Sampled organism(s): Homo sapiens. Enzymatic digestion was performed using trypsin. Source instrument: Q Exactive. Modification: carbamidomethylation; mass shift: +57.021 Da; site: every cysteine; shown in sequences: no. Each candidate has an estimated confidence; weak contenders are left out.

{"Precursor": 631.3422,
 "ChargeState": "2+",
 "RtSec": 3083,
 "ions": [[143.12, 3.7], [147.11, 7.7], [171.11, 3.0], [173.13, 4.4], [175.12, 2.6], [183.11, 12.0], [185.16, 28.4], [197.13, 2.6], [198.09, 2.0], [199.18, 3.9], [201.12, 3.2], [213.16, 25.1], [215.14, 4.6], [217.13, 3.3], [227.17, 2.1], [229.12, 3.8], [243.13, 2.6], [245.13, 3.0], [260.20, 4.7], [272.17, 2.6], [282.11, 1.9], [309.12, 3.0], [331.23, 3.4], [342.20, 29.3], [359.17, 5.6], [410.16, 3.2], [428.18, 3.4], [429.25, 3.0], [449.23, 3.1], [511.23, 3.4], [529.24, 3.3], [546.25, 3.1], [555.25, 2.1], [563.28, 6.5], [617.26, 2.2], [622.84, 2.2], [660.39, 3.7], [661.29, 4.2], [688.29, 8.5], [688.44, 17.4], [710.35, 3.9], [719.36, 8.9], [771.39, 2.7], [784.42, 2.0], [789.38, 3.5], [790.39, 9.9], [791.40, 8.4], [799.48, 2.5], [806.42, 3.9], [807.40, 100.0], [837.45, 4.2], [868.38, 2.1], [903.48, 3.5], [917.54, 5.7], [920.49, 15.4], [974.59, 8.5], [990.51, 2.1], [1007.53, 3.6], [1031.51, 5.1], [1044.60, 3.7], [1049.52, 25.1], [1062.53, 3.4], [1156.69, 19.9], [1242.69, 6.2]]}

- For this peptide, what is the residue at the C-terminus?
  K (lysine).

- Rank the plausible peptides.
  IVEIPFNSTNK
Match confidence: secure, 99%
Runners-up: none found

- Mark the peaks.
  y1 = 147.11; a2 = 185.16; internal-VE-CO = 201.12; b2 = 213.16; internal-EI-CO = 215.14; internal-PF-CO = 217.13; internal-VE = 229.12; internal-EI = 243.13; internal-PF = 245.13; b3 = 342.20; internal-PFN = 359.17; y4 = 449.23; y5-NH3 = 546.25; y5 = 563.28; internal-PFNSTN = 661.29; y6 = 710.35; y7-H2O = 789.38; y7 = 807.40; y8 = 920.49; y9-H2O = 1031.51; y9 = 1049.52

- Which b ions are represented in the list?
  b2 and b3.